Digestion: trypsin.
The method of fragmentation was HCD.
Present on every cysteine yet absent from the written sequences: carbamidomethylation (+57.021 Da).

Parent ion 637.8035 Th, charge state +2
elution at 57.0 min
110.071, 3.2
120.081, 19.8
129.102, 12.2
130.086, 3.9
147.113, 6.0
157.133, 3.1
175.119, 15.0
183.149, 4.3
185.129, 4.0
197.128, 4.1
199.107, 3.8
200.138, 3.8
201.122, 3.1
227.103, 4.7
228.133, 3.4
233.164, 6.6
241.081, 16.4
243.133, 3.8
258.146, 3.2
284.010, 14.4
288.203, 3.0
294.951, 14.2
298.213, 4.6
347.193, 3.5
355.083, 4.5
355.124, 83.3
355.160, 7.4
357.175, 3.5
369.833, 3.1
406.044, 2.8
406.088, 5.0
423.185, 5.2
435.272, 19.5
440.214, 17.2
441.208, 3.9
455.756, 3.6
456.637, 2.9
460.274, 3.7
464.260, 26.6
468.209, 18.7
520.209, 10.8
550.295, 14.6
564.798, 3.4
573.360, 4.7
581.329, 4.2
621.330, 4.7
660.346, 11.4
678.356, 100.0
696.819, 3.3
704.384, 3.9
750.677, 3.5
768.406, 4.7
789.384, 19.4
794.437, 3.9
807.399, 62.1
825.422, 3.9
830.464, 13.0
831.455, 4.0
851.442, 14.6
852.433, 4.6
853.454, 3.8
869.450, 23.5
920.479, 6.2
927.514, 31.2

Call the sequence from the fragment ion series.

The precursor appears at m/z 637.8035 with charge 2+; its neutral mass is 1273.592 Da.

Reading the y ions from the C-terminus, with water plus a proton (19.018) as the start:
y1 175.119: +156.101 = R
y2 288.203: +113.084 = L/I
y3 435.272: +147.069 = F
y4 550.295: +115.023 = D
y5 621.330: +71.035 = A
y6 678.356: +57.026 = G
y7 807.399: +129.043 = E
y8 920.479: +113.080 = L/I
What remains between the final y ion and the whole peptide (MH+)? 354.12 = residues left unassigned

We read the b series from the N-terminus, starting from a proton (1.007):
b ion 241.081: +240.074 = residues left unassigned
b ion 355.124: +114.043 = N
b ion 468.209: +113.085 = L/I

These steps get as far as <gap 240.074>NLEGADFLR, leaving the gaps open. Leu and Ile weigh the same, so both are written L.

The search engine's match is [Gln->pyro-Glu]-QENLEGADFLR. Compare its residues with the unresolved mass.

240.074: [Gln->pyro-Glu]-QE, 240.075 by calculation
Calculated mass 1273.594 Da; observed 1273.592 Da.

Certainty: near certain
Peak identities:
* 120.081 = imm F
* 175.119 = y1
* 200.138 = internal NL-CO
* 228.133 = internal NL
* 241.081 = b2
* 243.133 = internal LE
* 288.203 = y2
* 355.124 = b3
* 357.175 = internal ENL
* 435.272 = y3
* 440.214 = a4
* 468.209 = b4
* 550.295 = y4
* 621.330 = y5
* 660.346 = y6-H2O
* 678.356 = y6
* 789.384 = y7-H2O
* 807.399 = y7
* 920.479 = y8